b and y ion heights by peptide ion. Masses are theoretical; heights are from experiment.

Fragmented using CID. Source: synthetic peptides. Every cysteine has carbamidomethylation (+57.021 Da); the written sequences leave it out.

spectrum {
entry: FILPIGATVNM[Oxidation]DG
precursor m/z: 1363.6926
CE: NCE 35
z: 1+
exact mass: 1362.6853
#m/z,Relative intensity,label
452.145,1,y4
551.213,1,y5
641.402,2,b6
652.261,3,y6
712.439,2,b7
723.298,1,y7
780.319,13,y8
813.487,5,b8
912.555,10,b9
990.456,100,y10
1026.598,6,b10
1103.540,39,y11
1173.634,7,b11
1288.661,13,b12
}

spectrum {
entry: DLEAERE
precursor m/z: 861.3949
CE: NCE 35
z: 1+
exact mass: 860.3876
#m/z,Relative intensity,label
304.162,6,y2
358.161,2,b3
429.198,2,b4
504.241,24,y4
558.241,2,b5
633.284,2,y5
714.342,15,b6
746.368,100,y6
}

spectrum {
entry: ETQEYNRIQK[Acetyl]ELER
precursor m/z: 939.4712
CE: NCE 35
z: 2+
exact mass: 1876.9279
#m/z,Relative intensity,label
304.162,2,y2
417.246,17,y3
546.288,7,y4
557.322,2,y8^2
614.344,3,y9^2
651.262,1,b5
666.831,2,b10^2
695.875,31,y10^2
716.394,13,y5
731.352,2,b11^2
760.397,4,y11^2
765.305,2,b6
824.426,5,y12^2
844.452,19,y6
852.415,2,b13^2
874.950,100,y13^2
921.406,66,b7
957.536,22,y7
1034.490,8,b8
1162.549,13,b9
1332.654,13,b10
1461.697,21,b11
1574.781,9,b12
1703.823,28,b13
}

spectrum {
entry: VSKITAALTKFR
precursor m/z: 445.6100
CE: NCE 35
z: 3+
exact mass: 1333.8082
#m/z,Relative intensity,label
158.105,3,b3^2
175.119,16,y1
187.108,5,b2
214.647,7,b4^2
276.169,10,y4^2
300.689,1,b6^2
315.203,5,b3
322.187,16,y2
332.711,15,y5^2
336.208,4,b7^2
368.229,14,y6^2
392.750,7,b8^2
403.748,12,y7^2
428.287,49,b4
450.282,7,y3
454.272,25,y8^2
507.321,3,b10^2
510.814,100,y9^2
529.334,40,b5
551.330,34,y4
574.861,84,y10^2
580.856,3,b11^2
600.372,7,b6
618.377,85,y11^2
664.414,10,y5
671.409,15,b7
735.451,5,y6
784.493,3,b8
806.488,3,y7
907.536,3,y8
1020.620,1,y9
}

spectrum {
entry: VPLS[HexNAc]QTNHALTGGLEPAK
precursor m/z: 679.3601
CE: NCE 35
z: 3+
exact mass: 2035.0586
#m/z,Relative intensity,label
197.128,3,b2
218.150,3,y2
310.213,6,b3
315.203,58,y3
386.714,6,y8^2
443.256,3,y9^2
444.245,10,y4
478.774,1,y10^2
540.770,30,b8^2
547.304,13,y11^2
557.329,11,y5
576.288,89,b9^2
600.324,10,b4
604.325,8,y12^2
614.351,28,y6
632.830,38,b10^2
654.849,19,y13^2
671.372,51,y7
683.354,1,b11^2
711.865,6,b12^2
718.878,11,y14^2
728.383,1,b5
740.376,10,b13^2
772.420,100,y8
796.918,6,b14^2
829.430,5,b6
861.439,35,b15^2
863.934,23,y15^2
885.504,81,y9
920.476,61,y16^2
943.473,4,b7
945.484,8,b17^2
956.541,24,y10
969.002,34,y17^2
1080.532,5,b8
1093.600,6,y11
1151.569,1,b9
1207.643,1,y12
1308.691,4,y13
}

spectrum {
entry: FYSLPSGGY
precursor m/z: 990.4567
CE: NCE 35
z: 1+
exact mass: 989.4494
#m/z,Relative intensity,label
383.156,2,y4
398.171,4,b3
480.209,100,y5
511.255,4,b4
593.293,18,y6
608.308,2,b5
695.340,3,b6
752.361,6,b7
809.383,25,b8
}

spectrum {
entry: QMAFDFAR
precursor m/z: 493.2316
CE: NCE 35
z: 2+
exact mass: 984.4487
#m/z,Relative intensity,label
175.119,8,y1
246.156,20,y2
260.106,7,b2
328.164,8,y5^2
331.143,5,b3
363.682,18,y6^2
393.224,45,y3
429.202,2,y7^2
478.212,4,b4
508.251,100,y4
593.239,6,b5
655.320,30,y5
726.357,30,y6
811.344,1,b7
857.397,2,y7
}

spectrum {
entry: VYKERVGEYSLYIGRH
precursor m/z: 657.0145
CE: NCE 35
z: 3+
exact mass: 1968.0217
#m/z,Relative intensity,label
263.139,6,b2
312.178,4,y2
323.177,7,y5^2
369.199,34,y3
379.719,6,y6^2
391.234,2,b3
416.737,2,b7^2
423.235,2,y7^2
481.259,10,b8^2
482.283,53,y4
504.767,5,y8^2
520.277,7,b4
562.790,11,b9^2
569.288,27,y9^2
597.799,12,y10^2
606.306,20,b10^2
645.347,97,y5
647.333,8,y11^2
662.848,2,b11^2
676.378,3,b5
725.383,23,y12^2
744.380,27,b12^2
758.431,27,y6
775.446,2,b6
789.905,42,y13^2
800.922,30,b13^2
829.433,7,b14^2
832.468,4,b7
845.463,26,y7
853.952,86,y14^2
907.483,100,b15^2
935.484,18,y15^2
961.510,9,b8
1008.526,6,y8
1124.573,5,b9
1137.569,1,y9
1194.590,2,y10
1211.605,2,b10
1324.690,5,b11
}

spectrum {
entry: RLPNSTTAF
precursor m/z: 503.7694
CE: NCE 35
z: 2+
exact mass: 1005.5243
#m/z,Relative intensity,label
166.086,32,y1
237.123,16,y2
270.192,8,b2
338.171,8,y3
385.711,5,b7^2
421.230,100,b8^2
439.219,6,y4
481.288,75,b4
526.251,1,y5
568.320,4,b5
669.368,10,b6
737.346,8,y7
770.416,28,b7
841.453,63,b8
}